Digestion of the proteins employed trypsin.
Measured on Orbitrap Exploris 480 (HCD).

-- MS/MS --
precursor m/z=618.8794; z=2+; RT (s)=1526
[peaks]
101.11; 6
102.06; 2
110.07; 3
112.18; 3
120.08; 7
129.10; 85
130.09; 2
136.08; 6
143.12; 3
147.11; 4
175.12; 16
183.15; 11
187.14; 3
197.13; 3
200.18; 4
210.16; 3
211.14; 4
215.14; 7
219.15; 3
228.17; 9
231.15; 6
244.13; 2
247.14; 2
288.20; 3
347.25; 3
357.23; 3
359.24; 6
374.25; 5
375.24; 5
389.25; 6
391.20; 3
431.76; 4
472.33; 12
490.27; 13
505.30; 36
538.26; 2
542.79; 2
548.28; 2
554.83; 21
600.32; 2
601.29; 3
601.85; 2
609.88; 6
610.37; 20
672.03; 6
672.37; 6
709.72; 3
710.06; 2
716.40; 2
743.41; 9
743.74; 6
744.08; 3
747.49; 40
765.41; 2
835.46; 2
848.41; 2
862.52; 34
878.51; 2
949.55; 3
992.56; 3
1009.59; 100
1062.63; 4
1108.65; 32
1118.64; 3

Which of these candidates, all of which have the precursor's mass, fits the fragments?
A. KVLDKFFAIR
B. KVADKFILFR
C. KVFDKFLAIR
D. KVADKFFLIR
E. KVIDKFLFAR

KVFDKFLAIR, candidate C.

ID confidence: near certain, 99%
Fragment ions: 175.12 y1; 288.20 y2; 359.24 y3; 472.33 y4; 747.49 y6; 374.25 y6++; 862.52 y7; 431.76 y7++; 1009.59 y8; 505.30 y8++; 1108.65 y9; 554.83 y9++; 228.17 b2; 375.24 b3; 490.27 b4; 878.51 b7; 949.55 b8; 1062.63 b9; 992.56 y8-NH3; 210.16 b2-H2O; 211.14 b2-NH3; 357.23 b3-H2O; 101.11 a1; 200.18 a2; 347.25 a3; 610.37 p-NH3++; 219.15 VF-CO internal; 244.13 DK internal; 247.14 VF internal; 391.20 FDK internal; 120.08 Imm-F